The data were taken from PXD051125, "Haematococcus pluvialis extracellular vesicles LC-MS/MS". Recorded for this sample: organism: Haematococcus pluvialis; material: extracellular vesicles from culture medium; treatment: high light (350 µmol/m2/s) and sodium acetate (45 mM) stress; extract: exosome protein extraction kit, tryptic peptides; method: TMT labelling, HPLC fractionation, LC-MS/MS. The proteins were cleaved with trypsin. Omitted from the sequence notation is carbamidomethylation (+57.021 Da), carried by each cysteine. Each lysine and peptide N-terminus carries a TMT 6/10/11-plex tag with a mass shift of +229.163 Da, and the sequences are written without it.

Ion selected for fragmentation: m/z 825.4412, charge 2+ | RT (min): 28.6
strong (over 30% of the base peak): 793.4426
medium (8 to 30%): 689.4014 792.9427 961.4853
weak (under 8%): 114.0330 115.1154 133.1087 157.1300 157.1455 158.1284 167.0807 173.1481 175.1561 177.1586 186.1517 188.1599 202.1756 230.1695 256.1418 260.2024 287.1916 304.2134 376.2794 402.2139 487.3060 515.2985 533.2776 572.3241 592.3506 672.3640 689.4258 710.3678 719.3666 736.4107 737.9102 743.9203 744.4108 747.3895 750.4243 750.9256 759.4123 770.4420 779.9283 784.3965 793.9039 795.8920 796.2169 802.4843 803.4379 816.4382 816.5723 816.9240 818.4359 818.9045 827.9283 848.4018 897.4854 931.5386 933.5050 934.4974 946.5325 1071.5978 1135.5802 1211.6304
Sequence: GDLGM(+15.99)EIPSEK [99%]
PTMs: oxidation on M5
Molecular formula: C65[13C]8H122N14[15N]2O24S
Theoretical neutral mass: 1648.8748 Da
Share of listed intensity explained: 63%
Cleavages seen: 9 of 10
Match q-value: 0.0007
Measured neutral mass: 1648.868 Da
Stretches of unproven order: S9-E10
Peaks accounted for:
mz,ion
230.1695,whole tag
287.1916,b1
376.2794,y1
402.2139,b2
487.3060,a3
515.2985,b3
572.3241,b4
592.3506,y3
672.3640,y4-17
689.4014,y4
719.3666,b5
793.4426,parent-64^2
802.4843,y5
816.4382,parent-18^2
816.9240,parent-17^2
848.4018,b6
897.4854,b7-64
931.5386,y6
961.4853,b7
1135.5802,y8